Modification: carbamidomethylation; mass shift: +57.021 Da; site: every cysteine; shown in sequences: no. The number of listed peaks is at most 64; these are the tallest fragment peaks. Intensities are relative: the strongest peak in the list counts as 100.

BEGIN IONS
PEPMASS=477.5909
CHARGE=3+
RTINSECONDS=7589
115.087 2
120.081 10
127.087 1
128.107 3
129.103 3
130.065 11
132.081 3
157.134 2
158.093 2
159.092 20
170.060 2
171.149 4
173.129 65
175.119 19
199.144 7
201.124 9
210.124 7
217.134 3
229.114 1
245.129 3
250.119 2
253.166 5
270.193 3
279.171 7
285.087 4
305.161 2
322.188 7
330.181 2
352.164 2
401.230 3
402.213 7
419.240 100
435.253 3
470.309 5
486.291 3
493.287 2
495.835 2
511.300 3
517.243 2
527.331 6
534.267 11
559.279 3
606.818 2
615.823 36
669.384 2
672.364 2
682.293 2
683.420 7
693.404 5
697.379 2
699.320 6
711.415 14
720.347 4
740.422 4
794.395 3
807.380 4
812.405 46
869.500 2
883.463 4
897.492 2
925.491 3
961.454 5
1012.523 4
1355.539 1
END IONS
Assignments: {"120.081": "imm F", "158.093": "y1-NH3", "159.092": "imm W", "173.129": "a2", "175.119": "y1", "201.124": "b2", "210.124": "y3²⁺", "217.134": "internal PF-CO", "245.129": "internal PF", "270.193": "internal LR", "305.161": "y2-NH3", "322.188": "y2", "352.164": "y5-NH3²⁺", "401.230": "y3-H2O", "402.213": "y3-NH3", "419.240": "y3", "470.309": "b4", "517.243": "y4-NH3", "527.331": "b5", "534.267": "y4", "559.279": "y9²⁺", "606.818": "y10-H2O²⁺", "615.823": "y10²⁺", "672.364": "y11²⁺", "683.420": "a7", "693.404": "b7-H2O", "711.415": "b7", "720.347": "y5", "807.380": "y6", "869.500": "a8", "897.492": "b8", "961.454": "y8", "1012.523": "b9"}
Interpretation: SLLRGPSWDPFR
How sure: confident
Other contenders: none
Chemical formula: C66H99N19O17
Share of listed intensity explained: 72%
Bond coverage: 11 of 11
Protein match: Heat shock protein beta-1 (HSPB1, P04792)
Protein's organism: Homo sapiens
Neutral mass: 1429.751 Da
Order taken from the database: none

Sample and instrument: The sample was taken from Homo sapiens. Conditions of this sample: material: stimulated saliva; extract: LysC and trypsin digest; method: nano-LC C18 reversed phase, Q Exactive HF, top12 DDA HCD. Ions fragmented via HCD.